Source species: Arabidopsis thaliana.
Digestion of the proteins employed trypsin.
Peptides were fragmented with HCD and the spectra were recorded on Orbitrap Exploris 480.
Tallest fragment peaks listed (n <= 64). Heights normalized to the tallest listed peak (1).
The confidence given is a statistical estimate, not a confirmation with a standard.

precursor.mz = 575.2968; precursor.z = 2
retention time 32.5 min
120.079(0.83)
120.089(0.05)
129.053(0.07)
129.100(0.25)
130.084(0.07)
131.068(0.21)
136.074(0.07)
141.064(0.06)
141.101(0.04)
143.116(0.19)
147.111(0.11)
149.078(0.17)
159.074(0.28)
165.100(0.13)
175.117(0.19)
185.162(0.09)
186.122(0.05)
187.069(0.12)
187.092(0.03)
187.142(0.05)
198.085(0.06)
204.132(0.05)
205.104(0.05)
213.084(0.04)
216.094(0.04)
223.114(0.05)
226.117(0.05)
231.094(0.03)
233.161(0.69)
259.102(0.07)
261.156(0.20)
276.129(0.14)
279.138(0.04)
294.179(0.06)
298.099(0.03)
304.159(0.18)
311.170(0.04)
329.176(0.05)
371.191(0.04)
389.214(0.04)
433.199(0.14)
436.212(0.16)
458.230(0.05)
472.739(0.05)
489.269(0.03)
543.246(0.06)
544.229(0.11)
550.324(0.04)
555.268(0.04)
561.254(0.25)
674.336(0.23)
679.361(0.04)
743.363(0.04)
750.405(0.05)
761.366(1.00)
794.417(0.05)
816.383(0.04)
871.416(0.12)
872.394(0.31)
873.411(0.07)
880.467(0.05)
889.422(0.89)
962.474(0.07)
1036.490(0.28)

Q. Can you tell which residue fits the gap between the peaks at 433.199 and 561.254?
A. The spacing comes out at 128.055. That corresponds to glutamine (Q), residue mass 128.059.

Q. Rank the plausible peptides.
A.
1) IFQSIQEER | confident, 99%

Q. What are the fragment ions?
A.
y(1)	175.12
y(2)	304.16
y(3)	433.20
y(4)	561.25
y(5)	674.34
y(6)	761.37
y(7)	889.42
y(8)	1036.49
b(2)	261.16
b(3)	389.21
y(4)-H2O	543.25
y(4)-NH3	544.23
y(6)-H2O	743.36
y(7)-H2O	871.42
y(7)-NH3	872.39
y(7)-H2O++	436.21
b(4)-H2O	458.23
a(2)	233.16
internal QS-H2O	198.09
internal QS	216.09
internal FQ	276.13
internal QSI	329.18
immonium F	120.08

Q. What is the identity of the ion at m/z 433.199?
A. The identity of the m/z 433.199 peak is y(3): the last 3 residues (EER), charge 1+.

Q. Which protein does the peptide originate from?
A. Protein EARLY FLOWERING 3 (ELF3, O82804), residues 679 to 687; number of other genes with the same peptide: 5.